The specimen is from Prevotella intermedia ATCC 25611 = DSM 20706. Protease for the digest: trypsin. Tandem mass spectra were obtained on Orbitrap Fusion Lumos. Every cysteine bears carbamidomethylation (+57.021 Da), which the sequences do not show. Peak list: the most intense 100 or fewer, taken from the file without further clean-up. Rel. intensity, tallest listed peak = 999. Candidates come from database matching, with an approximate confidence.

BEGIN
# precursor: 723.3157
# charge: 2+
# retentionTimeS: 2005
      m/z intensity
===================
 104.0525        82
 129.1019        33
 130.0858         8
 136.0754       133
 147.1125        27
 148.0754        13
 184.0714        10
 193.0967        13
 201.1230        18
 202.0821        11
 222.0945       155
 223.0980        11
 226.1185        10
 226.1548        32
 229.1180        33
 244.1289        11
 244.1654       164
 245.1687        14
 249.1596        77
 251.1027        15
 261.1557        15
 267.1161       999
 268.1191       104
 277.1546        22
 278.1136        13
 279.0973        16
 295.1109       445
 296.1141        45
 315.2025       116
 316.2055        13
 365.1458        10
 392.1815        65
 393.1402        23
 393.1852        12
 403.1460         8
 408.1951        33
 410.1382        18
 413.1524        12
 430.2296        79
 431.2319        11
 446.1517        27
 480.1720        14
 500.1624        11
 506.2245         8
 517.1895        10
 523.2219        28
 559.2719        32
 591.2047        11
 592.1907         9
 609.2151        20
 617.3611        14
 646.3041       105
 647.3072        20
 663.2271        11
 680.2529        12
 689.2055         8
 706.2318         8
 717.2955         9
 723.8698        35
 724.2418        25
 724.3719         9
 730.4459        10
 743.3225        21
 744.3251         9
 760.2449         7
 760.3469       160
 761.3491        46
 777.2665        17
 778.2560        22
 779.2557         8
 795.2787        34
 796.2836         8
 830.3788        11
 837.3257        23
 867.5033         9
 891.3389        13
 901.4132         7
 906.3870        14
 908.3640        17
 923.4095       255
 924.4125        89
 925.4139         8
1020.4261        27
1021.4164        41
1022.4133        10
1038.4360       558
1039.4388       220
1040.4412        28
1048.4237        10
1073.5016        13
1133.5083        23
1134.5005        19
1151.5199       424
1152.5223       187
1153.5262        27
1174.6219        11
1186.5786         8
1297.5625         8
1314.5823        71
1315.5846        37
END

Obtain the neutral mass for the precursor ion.
Neutral mass: 1444.617 Da; formula: (m/z − 1.00728) × 2.

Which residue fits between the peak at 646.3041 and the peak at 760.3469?
Taking the difference yields 114.0428, in agreement with asparagine (N), residue mass 114.0429.

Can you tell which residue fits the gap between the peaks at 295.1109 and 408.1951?
Here the gap is 113.0842, a match for leucine or isoleucine (L/I) with its residue mass of 113.0841.

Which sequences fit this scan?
{"MYIDYNSEDAPK": "99%"}

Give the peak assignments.
147.1125 (y1 +K), 244.1654 (y2 +P), 315.2025 (y3 +A), 430.2296 (y4 +D), 559.2719 (y5 +E), 646.3041 (y6 +S), 760.3469 (y7 +N), 923.4095 (y8 +Y), 1038.4360 (y9 +D), 1151.5199 (y10 +I), 1314.5823 (y11 +Y), 295.1109 (b2 +MY), 408.1951 (b3 +I), 523.2219 (b4 +D), 129.1019 (y1-H2O), 130.0858 (y1-NH3), 226.1548 (y2-H2O), 743.3225 (y7-NH3), 906.3870 (y8-NH3), 1020.4261 (y9-H2O), 1021.4164 (y9-NH3), 1133.5083 (y10-H2O), 1297.5625 (y11-NH3), 267.1161 (a2), 184.0714 (internal-NS-H2O), 201.1230 (internal-ID-CO), 202.0821 (internal-NS), 229.1180 (internal-ID), 249.1596 (internal-YI-CO), 251.1027 (internal-DY-CO), 277.1546 (internal-YI), 278.1136 (internal-YN), 279.0973 (internal-DY), 365.1458 (internal-YNS), 392.1815 (internal-YID), 393.1402 (internal-DYN), 403.1460 (internal-SEDA), 446.1517 (internal-NSED), 480.1720 (internal-DYNS), 506.2245 (internal-IDYN), 104.0525 (immonium M), 136.0754 (immonium Y), 245.1687 (y2+i), 268.1191 (a2+i), 296.1141 (b2+i), 316.2055 (y3+i), 393.1852 (internal-YID+i), 431.2319 (y4+i), 647.3072 (y6+i), 744.3251 (y7-NH3+i), 761.3491 (y7+i), 924.4125 (y8+i), 925.4139 (y8+2i), 1022.4133 (y9-NH3+i), 1039.4388 (y9+i), 1040.4412 (y9+2i), 1152.5223 (y10+i), 1153.5262 (y10+2i), 1315.5846 (y11+i)

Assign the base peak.
For m/z 267.1161, the assignment is a2: the first 2 residues (MY), charge 1+, minus CO.

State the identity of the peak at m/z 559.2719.
m/z 559.2719 corresponds to y5, i.e. the last 5 residues (EDAPK), charge 1+.

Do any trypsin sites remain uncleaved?
None present.

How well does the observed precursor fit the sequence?
Calc. m/z 723.3163, error -0.8 ppm.